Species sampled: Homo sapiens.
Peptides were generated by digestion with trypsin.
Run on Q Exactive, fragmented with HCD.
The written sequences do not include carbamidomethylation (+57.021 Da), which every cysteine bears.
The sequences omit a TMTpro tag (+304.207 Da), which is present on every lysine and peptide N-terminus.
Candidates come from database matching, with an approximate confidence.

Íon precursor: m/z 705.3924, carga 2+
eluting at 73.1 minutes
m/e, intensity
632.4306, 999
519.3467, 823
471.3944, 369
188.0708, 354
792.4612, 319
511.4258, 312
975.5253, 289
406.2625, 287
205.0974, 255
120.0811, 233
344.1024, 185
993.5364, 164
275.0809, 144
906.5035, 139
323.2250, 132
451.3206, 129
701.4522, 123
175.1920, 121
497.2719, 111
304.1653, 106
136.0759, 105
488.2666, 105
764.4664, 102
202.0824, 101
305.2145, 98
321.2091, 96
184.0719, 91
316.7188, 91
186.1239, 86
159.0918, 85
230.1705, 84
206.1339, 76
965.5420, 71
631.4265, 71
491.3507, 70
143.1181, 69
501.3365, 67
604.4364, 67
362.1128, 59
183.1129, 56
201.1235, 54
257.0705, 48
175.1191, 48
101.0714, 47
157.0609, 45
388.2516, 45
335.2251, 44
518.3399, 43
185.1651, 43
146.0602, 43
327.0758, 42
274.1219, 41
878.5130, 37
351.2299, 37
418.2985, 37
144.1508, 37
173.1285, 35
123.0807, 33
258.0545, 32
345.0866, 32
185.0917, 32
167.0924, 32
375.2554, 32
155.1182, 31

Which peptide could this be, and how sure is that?
#1 TILCNSLVW [99%]

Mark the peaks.
159.0918 imm W
173.1285 int(SL-CO)
183.1129 int(SL-H2O)
184.0719 int(NS-H2O)
201.1235 int(SL)
202.0824 int(NS)
205.0974 y1
274.1219 int(LC)
275.0809 int(CN)
304.1653 y2
305.2145 cleaved tag
344.1024 int(CNS-H2O)
362.1128 int(CNS)
406.2625 b1
491.3507 a2
501.3365 b2-H2O
519.3467 b2
604.4364 a3
632.4306 b3
764.4664 a4
792.4612 b4
878.5130 a5
906.5035 b5
965.5420 a6
975.5253 b6-H2O
993.5364 b6

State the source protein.
Bromodomain adjacent to zinc finger domain protein 1A (BAZ1A, Q9NRL2), residues 44 to 52.